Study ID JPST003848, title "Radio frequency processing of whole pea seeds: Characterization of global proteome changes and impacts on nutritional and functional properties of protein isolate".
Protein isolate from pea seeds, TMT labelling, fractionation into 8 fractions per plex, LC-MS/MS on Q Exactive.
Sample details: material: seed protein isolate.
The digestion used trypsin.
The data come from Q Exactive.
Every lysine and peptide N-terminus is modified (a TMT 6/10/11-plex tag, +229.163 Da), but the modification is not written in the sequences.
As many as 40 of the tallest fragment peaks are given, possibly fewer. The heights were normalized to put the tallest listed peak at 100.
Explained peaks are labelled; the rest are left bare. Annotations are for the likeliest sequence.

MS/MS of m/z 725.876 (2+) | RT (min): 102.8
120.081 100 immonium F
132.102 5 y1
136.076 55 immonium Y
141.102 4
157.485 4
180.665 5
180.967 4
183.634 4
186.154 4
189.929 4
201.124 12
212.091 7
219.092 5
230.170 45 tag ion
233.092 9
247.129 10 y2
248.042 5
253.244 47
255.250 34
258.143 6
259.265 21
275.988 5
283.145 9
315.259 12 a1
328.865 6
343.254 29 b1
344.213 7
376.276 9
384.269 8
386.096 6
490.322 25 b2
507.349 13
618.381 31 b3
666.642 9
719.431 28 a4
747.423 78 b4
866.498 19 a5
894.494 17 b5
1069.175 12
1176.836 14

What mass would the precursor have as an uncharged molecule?
1449.737 Da [(m/z − 1.00728) × 2].

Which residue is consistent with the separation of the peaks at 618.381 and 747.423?
Delta = 129.042; match: glutamate (E) (residue mass 129.043).

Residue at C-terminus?
Leucine or isoleucine [L/I].

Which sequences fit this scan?
LFQEFFYDI [high, 99%]

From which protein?
Shikimate O-hydroxycinnamoyltransferase (KIW84_058407, A0A9D5AP25, Pisum sativum), residues 438 to 446.

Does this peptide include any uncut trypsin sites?
No, none.